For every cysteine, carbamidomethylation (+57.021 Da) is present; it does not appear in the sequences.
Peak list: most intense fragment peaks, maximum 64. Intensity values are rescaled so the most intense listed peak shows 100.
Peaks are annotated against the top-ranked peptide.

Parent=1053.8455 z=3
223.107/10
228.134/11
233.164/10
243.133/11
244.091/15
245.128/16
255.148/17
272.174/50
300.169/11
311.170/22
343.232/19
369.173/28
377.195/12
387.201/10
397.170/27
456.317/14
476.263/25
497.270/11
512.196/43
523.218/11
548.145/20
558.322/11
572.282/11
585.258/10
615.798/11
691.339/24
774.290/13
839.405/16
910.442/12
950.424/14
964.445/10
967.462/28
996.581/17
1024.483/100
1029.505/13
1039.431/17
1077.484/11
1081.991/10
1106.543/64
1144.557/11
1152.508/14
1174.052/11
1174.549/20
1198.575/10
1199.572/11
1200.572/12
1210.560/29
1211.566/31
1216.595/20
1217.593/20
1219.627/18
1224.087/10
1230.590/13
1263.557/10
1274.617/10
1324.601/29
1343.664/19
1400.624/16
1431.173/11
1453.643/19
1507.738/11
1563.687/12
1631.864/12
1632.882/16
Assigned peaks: 377.195 y3 +AMR, 476.263 y4 +V, 839.405 y7 +TFD, 910.442 y8 +A, 967.462 y9 +G, 1024.483 y10 +G, 1210.560 y11 +W, 1324.601 y12 +N, 1453.643 y13 +E, 1029.505 b9, 1230.590 b11 +SN, 615.798 b11++, 1343.664 b12 +L, 1211.566 b22++, 950.424 y9-NH3
Best match: ISPFVSHNFSNLYSLENWGGATFDVAMR
Posterior probability: 90%
Close rivals: none in contention
Modifications: none; Chemical formula: C144H207N37O42S; Theoretical neutral mass: 3158.4920 Da; Precursor mass error: +7.2 ppm; Matched intensity: 31%; Bond coverage: 13 of 27; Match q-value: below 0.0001; Residues the ladder does not order: I1-F9, S10-N11, Y13-L15, F23-D24, A26-R28

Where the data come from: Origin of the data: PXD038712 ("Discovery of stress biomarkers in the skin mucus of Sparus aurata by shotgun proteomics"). Derived from Sparus aurata. Gilthead seabream were exposed to mild and more intense levels of different stressors (overcrowding, repeated net-handling, hypoxia) in triplicate tanks, with four fish per tank sampled. Skin mucus proteomes were profiled by shotgun proteomics to find minimally invasive stress biomarkers and stress-related pathway changes. The sample: material: skin mucus; treatment: repeated net-handling. Peptides were produced with trypsin as the protease. Instrument for these spectra: Q Exactive.